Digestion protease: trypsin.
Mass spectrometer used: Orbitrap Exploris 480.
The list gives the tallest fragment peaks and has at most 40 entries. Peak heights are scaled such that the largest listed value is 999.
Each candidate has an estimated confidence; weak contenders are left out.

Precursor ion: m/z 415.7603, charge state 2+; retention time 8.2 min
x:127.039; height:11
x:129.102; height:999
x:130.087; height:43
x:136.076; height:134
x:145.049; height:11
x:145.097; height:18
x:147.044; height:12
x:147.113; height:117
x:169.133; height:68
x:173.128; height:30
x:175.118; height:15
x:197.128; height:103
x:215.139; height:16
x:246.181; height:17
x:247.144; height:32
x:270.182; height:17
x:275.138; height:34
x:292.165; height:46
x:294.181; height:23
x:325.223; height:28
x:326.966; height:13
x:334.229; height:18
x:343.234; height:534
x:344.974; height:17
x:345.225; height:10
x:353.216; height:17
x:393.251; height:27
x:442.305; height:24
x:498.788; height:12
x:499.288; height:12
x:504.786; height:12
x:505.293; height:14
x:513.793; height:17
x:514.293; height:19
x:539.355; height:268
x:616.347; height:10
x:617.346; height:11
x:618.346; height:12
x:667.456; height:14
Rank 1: YKPVPVK [high, 99%]
Modified residues: none
Monoisotopic mass: 829.5062 Da
Mass error: -0.2 ppm
Explained intensity: 89%
Measured neutral mass: 829.506 Da
Marked peaks:
ion	m/z
y1-H2O	129.102
y1-NH3	130.087
imm Y	136.076
y1	147.113
int. PV-CO	169.133
int. PV	197.128
y2	246.181
y5 2+	270.182
b2-NH3	275.138
b2	292.165
int. PVP	294.181
y3-H2O	325.223
y6 2+	334.229
y3	343.234
int. PVPV	393.251
y4	442.305
y5	539.355
y6	667.456